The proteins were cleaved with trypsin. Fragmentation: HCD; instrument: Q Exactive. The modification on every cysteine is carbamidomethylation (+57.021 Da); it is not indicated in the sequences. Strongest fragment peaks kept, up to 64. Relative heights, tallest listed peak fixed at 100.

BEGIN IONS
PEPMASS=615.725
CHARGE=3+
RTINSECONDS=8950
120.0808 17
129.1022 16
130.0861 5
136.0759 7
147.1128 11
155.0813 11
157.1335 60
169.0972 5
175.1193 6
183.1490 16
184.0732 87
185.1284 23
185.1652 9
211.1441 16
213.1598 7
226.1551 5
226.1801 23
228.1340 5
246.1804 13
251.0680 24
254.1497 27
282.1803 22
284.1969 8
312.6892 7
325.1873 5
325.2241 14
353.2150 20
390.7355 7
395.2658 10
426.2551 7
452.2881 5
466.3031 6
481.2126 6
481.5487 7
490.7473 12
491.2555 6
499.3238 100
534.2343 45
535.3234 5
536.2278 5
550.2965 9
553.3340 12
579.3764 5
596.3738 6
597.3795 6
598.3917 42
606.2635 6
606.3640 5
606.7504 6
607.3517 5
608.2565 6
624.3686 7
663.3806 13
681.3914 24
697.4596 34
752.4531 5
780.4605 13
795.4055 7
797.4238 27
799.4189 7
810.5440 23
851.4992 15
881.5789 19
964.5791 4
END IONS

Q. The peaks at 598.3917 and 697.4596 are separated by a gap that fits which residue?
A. Difference 99.0679, in line with valine (V) (residue mass 99.0684).

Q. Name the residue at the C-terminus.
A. K = lysine.

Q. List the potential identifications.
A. AIPLALSAAGVALVVPGVVK 0.98

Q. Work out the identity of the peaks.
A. y1-18 129.10; y1-17 130.09; y1 147.11; a2 157.13; b2 185.13; int. AGV 228.13; y2 246.18; int. VPG 254.15; b3 282.18; int. VAL 284.20; int. VVPG 353.22; b4 395.27; b5 466.30; y5 499.32; int. PLALSA 553.33; y6 598.39; y7 697.46; y8 810.54; y9 881.58; b11 964.58

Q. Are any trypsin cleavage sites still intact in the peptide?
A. It has none.

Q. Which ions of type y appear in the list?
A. y1, y2, y5, y6, y7, y8 and y9.

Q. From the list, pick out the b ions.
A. b2, b3, b4, b5 and b11.

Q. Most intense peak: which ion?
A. It is y5 at m/z 499.3238: the last 5 residues (PGVVK), charge 1+.